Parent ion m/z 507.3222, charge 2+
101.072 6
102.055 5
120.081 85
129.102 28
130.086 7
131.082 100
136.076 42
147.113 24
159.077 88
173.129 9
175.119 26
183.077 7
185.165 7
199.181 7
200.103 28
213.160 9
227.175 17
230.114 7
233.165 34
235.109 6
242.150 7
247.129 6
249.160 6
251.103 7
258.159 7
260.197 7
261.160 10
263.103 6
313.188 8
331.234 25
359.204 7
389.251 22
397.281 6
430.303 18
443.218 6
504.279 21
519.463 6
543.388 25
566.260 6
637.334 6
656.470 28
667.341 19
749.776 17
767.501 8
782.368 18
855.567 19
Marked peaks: 147.113 (y1); 260.197 (y2); 331.234 (y3); 430.303 (y4); 543.388 (y5); 656.470 (y6); 855.567 (y8); 159.077 (b2); 230.114 (b3); 129.102 (y1-18); 130.086 (y1-17); 767.501 (y7-17); 131.082 (a2); 185.165 (int LV-28); 199.181 (int LL-28); 200.103 (int AQ); 213.160 (int LV); 227.175 (int LL); 242.150 (int QL); 313.188 (int AQL); 397.281 (int LLVA); 101.072 (imm Q)
Putative peptide: SAAQLLVALK (confidence 99%)
Modified residues: none
Molecular formula: C46H84N12O13
Mass error: +1.7 ppm
Explained intensity: 55%
Backbone bonds with an ion: 8 of 9
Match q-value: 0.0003
Residues whose order the peaks leave open: S1-A2

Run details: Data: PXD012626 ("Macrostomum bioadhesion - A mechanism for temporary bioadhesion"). Sample: Macrostomum lignano. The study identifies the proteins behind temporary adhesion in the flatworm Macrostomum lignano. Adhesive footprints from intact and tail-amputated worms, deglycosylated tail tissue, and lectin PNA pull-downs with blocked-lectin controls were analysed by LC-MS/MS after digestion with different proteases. The digesting enzyme was trypsin. Fragmentation: HCD; instrument: Q Exactive.